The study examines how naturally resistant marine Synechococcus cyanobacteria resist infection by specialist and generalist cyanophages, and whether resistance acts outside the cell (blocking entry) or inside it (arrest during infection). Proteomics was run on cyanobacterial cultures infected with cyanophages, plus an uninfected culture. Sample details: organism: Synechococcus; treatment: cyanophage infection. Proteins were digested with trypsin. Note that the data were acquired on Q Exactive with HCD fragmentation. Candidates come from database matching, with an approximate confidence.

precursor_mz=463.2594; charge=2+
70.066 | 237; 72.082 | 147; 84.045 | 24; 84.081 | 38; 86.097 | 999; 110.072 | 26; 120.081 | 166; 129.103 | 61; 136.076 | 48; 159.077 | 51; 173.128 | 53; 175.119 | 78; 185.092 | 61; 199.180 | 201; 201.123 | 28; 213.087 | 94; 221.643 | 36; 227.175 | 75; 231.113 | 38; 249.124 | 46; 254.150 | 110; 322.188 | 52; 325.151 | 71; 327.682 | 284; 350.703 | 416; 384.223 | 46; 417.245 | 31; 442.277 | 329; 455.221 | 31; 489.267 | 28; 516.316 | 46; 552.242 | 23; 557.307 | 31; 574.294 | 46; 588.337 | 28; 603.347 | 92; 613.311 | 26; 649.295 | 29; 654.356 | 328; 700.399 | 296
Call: ASLPDPLGR [near certain]
Modified residues: none
Formula: C40H68N12O13
Precursor error: +1.5 ppm
Share of listed intensity explained: 57%
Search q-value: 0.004
Measured neutral mass: 924.504 Da
Cleavage: one end was not made by the enzyme
Peak assignments: 175.119 y1+ | 442.277 y4+ | 221.643 y4++ | 557.307 y5+ | 654.356 y6+ | 327.682 y6++ | 384.223 y7++ | 159.077 b2+ | 254.150 b3-H2O+ | 173.128 internal-SL-CO | 185.092 internal-PD-CO | 201.123 internal-SL | 213.087 internal-PD | 70.066 imm(P) | 86.097 imm(L/I)